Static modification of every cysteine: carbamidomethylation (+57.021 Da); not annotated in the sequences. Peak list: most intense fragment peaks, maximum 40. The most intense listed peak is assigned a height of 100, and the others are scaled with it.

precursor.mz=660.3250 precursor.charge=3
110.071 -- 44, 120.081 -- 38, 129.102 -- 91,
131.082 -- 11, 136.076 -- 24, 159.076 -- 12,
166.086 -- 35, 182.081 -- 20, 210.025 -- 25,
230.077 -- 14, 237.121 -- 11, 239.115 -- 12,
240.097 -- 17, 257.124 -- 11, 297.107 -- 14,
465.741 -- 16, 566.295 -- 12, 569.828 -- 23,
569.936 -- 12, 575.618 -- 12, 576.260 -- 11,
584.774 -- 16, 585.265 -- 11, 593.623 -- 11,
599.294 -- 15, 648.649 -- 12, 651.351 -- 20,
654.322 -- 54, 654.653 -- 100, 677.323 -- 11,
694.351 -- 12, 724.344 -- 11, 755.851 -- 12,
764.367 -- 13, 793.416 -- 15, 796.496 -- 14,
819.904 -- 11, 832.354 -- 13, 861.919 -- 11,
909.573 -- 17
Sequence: QQFKDSDLSHVQNKSAF
ID confidence: confident
PTMs: none
Mass error: -0.6 ppm
Matched intensity: 60%
Bond coverage: 9 of 16
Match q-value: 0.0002
Protein's organism: Homo sapiens
Measured neutral mass: 1977.953 Da
Peaks accounted for:
110.071 -- 44 "Imm-H", 120.081 -- 38 "Imm-F", 129.102 -- 91 "none",
131.082 -- 11 "SA-28 internal", 136.076 -- 24 "none", 159.076 -- 12 "SA internal",
166.086 -- 35 "y1", 182.081 -- 20 "none", 210.025 -- 25 "none",
230.077 -- 14 "none", 237.121 -- 11 "y2", 239.115 -- 12 "b2-18",
240.097 -- 17 "b2-17", 257.124 -- 11 "b2", 297.107 -- 14 "none",
465.741 -- 16 "y8^2", 566.295 -- 12 "y5", 569.828 -- 23 "none",
569.936 -- 12 "none", 575.618 -- 12 "none", 576.260 -- 11 "none",
584.774 -- 16 "b10-18^2", 585.265 -- 11 "b10-17^2", 593.623 -- 11 "none",
599.294 -- 15 "none", 648.649 -- 12 "none", 651.351 -- 20 "none",
654.322 -- 54 "precursor-18^3", 654.653 -- 100 "precursor-17^3", 677.323 -- 11 "y6-17",
694.351 -- 12 "y6", 724.344 -- 11 "y13^2", 755.851 -- 12 "b13-17^2",
764.367 -- 13 "b13^2", 793.416 -- 15 "y7", 796.496 -- 14 "none",
819.904 -- 11 "b14-17^2", 832.354 -- 13 "b7-17", 861.919 -- 11 "y15^2",
909.573 -- 17 "none"

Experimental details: The material is from Homo sapiens. Sample details: material: prefrontal cortex, sarkosyl-insoluble filament extract; clinical group: FTLD-TDP type C; extract: sarkosyl-insoluble, chymotrypsin digest; fraction: 3. The protease used was chymotrypsin. The spectra come from Q Exactive Plus, and fragmentation was by HCD.